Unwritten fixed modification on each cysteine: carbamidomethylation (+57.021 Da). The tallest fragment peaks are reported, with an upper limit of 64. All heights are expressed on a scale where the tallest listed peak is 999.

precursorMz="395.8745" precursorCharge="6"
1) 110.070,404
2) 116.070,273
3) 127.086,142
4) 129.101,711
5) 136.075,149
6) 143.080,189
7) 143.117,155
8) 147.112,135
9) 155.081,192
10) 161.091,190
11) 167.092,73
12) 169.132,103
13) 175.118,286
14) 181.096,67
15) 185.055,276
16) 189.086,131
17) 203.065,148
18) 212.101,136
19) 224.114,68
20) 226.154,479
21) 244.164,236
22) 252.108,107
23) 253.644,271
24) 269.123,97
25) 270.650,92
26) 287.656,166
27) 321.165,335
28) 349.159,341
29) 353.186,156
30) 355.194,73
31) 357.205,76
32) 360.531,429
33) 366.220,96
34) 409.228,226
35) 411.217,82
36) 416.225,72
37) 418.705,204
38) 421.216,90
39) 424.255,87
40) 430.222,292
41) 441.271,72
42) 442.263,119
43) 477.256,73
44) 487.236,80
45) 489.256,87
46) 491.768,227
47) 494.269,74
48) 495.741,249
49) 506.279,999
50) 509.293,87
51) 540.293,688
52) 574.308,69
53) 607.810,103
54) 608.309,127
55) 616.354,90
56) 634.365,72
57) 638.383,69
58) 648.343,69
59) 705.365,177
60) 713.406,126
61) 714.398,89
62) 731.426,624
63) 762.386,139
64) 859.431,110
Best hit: MPGGPKPGGGPGLSTPGGHPKPPHR
Estimated confidence: 90%
Calculated mass: 2369.2175 Da
Mass error: -6.0 ppm
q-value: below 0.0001
From protein: Splicing factor, proline- and glutamine-rich (SFPQ, P23246)
Location: 212-236
Neutral mass: 2369.203 Da
Residues whose order the peaks leave open: M1-G10, P11-G12, L13-T15, G17-H19, P20-K21, P23-H24
Peak assignments: 110.07: imm(H), 175.12: y1, 212.10: int PGG, 252.11: int GGH, 253.64: y4^2, 269.12: int PGGG, 349.16: int PGGH, 355.19: int PGLS, 360.53: y10^3, 366.22: y6^2, 409.23: y3, 418.71: b10^2, 489.26: y4-17, 491.77: y9^2, 494.27: int PKPGGG, 495.74: b12^2, 506.28: y4, 540.29: y10^2, 574.31: int PGGHPK, 714.40: y6-17, 731.43: y6

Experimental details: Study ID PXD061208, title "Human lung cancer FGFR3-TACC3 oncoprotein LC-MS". The sample analysed here came from Homo sapiens. Sample details: strain: A549; material: cell lysate immunoprecipitate; extract: anti-FLAG immunoprecipitation. The digest was prepared with trypsin. Acquisition: HCD on Orbitrap Exploris 480.